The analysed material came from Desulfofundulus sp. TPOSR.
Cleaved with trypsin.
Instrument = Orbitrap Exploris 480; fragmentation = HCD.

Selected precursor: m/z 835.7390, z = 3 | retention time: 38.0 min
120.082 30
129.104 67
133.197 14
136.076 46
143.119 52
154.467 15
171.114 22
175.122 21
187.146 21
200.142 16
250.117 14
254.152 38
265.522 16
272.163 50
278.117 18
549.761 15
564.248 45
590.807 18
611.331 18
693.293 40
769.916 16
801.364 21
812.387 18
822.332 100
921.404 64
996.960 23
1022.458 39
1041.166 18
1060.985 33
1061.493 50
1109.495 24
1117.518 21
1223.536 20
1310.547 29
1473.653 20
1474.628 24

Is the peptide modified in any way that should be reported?
No modification to report.

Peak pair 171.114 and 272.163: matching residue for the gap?
The interval measures 101.049 and matches threonine (T), residue mass 101.048.

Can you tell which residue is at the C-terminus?
Arginine [R].

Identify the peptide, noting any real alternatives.
GLTLENYLKYSNSTVEEMEER
Confidence: very strong, 99%
Also possible: -

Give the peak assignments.
175.122: y1 +R
564.248: y4 +MEE
693.293: y5 +E
822.332: y6 +E
921.404: y7 +V
1022.458: y8 +T
1109.495: y9 +S
1223.536: y10 +N
1310.547: y11 +S
1473.653: y12 +Y
801.364: y13^2+ +K
1060.985: y17^2+
1117.518: y18^2+ +L
171.114: b2 +GL
272.163: b3 +T
254.152: b3-18
143.119: a2
278.117: internal NY
136.076: immonium Y
1061.493: y17^2+ M+1

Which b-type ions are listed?
b2 and b3.